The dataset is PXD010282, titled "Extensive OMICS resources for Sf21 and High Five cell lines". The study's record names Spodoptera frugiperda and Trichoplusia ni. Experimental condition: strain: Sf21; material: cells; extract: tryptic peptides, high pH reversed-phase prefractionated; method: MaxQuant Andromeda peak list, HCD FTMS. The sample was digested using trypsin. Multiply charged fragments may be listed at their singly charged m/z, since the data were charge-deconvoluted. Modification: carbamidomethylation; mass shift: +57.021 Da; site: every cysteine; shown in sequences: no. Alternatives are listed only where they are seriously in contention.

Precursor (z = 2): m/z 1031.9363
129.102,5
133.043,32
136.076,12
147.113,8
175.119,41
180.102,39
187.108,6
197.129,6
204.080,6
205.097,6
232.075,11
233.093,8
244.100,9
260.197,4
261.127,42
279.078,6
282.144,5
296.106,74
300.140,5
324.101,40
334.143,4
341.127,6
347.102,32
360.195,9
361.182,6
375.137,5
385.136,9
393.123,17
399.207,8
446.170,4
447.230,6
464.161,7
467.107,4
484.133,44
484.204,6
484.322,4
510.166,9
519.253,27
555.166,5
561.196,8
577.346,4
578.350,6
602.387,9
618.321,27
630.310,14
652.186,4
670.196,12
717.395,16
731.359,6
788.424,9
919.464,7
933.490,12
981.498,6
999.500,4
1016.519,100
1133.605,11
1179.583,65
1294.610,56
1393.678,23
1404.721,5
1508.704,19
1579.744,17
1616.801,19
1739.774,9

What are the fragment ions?
y1 175.119
y3 361.182
y5 519.253
y6 618.321
y7 717.395
y8 788.424
y9 919.464
y10 1016.519
y11 1179.583
y12 1294.610
y13 1393.678
y14 1508.704
y15 1579.744
y16 1739.774
b2 324.101
b3 484.133
b4 555.166
b5 670.196
y10-NH3 999.500
b5-H2O 652.186
a1 133.043
a2 296.106
int(CA-CO) 204.080
int(CA) 232.075
int(PMA) 300.140
int(CAD) 347.102
int(PMAV) 399.207
int(CADV) 446.170
int(YCAD) 510.166
Y immonium 136.076

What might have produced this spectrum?
#1 CYCADVDYPMAVVGTADR, probability 99%

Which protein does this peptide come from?
Protein Rae1 (LOC118277364, A0A9R0DG54, Spodoptera frugiperda), residues 153 to 170; number of other genes with the same peptide: 1.

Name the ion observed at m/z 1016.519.
It is y10 at m/z 1016.519: the last 10 residues (PMAVVGTADR), charge 1+.

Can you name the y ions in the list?
y1, y3, y5, y6, y7, y8, y9, y10, y11, y12, y13, y14, y15 and y16.

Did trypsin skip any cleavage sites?
No site was missed.